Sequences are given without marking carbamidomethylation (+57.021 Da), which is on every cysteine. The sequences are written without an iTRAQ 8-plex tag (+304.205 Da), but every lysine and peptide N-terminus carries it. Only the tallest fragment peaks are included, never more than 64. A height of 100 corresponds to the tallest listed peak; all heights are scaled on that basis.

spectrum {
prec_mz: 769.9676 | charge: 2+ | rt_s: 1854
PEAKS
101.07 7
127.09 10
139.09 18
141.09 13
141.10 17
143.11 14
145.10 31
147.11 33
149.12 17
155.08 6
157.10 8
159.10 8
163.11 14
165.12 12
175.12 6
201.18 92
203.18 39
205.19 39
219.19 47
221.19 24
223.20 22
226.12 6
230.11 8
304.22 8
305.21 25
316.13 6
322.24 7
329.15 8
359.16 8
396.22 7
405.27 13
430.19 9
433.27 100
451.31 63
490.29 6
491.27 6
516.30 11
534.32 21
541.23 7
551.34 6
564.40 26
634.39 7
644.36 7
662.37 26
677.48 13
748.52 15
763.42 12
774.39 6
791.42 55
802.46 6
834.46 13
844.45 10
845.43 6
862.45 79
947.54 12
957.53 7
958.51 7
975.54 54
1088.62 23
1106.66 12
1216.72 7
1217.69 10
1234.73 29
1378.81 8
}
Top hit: QTQEALIK [0.99]
Molecular formula: C54[13C]14H119N17[15N]2O20
Calculated mass: 1537.9289 Da
Mass error: -5.4 ppm
Cleavages seen: 7 of 7
Measured neutral mass: 1537.921 Da
Order not fixed by the main ion series: none
Peak annotations: 433.27 = b1, 862.45 = b5, 451.31 = y1, 791.42 = b4, 975.54 = b6, 662.37 = b3, 564.40 = y2, 305.21 = intact tag, 1088.62 = b7, 534.32 = b2, 748.52 = y4, 405.27 = a1, 834.46 = a5, 677.48 = y3, 763.42 = a4, 947.54 = a6, 1106.66 = y7, 516.30 = b2-H2O, 844.45 = b5-H2O, 430.19 = internal-TQEA, 359.16 = internal-TQE, 329.15 = internal-QEA, 230.11 = internal-TQ, 101.07 = Q immonium, 957.53 = b6-H2O, 634.39 = a3, 958.51 = b6-NH3, 644.36 = b3-H2O, 845.43 = b5-NH3, 774.39 = b4-NH3

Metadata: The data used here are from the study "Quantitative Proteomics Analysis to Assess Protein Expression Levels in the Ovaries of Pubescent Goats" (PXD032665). Source species: Capra hircus. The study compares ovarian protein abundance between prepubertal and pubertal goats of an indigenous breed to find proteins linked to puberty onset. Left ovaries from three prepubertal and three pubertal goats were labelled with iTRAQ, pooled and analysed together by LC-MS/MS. The sample was digested using trypsin. Instrument for these spectra: Q Exactive HF.